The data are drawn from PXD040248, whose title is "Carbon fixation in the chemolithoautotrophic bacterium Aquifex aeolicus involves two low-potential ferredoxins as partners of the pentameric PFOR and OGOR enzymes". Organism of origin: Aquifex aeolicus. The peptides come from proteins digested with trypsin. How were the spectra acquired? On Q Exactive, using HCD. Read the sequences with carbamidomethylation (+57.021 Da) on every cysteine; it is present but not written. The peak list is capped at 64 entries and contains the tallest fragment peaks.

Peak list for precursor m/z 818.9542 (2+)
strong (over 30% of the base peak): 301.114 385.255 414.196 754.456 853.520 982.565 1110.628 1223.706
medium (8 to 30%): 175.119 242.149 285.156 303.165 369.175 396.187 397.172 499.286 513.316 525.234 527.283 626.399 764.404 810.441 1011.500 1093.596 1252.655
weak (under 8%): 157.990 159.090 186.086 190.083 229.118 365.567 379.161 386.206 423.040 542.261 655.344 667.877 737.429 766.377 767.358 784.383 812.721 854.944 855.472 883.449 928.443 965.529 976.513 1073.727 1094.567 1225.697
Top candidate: LDGQLQEVQLQPIR, 99%
Mods: none; Calculated mass: 1635.8944 Da; Error: -0.3 ppm; Share of listed intensity explained: 84%; Bond coverage: 10 of 13; From protein: Oxaloacetate decarboxylase alpha chain (oadA, O67544); Protein positions: 503-516; Observed mass: 1635.894 Da
Interpreted peaks:
y1: 175.119
int(GQ): 186.086
b2: 229.118
int(QL): 242.149
int(DGQ): 301.114
y3: 385.255
a4: 386.206
b4-18: 396.187
b4-17: 397.172
b4: 414.196
a5: 499.286
y4: 513.316
b5: 527.283
y5: 626.399
b6: 655.344
y11-17^2: 667.877
y6-17: 737.429
y6: 754.456
b7-18: 766.377
b7-17: 767.358
b7: 784.383
precursor-17^2: 810.441
y7: 853.520
b8: 883.449
y8-17: 965.529
y8: 982.565
b9: 1011.500
y9-17: 1093.596
y9: 1110.628
y10: 1223.706
b11: 1252.655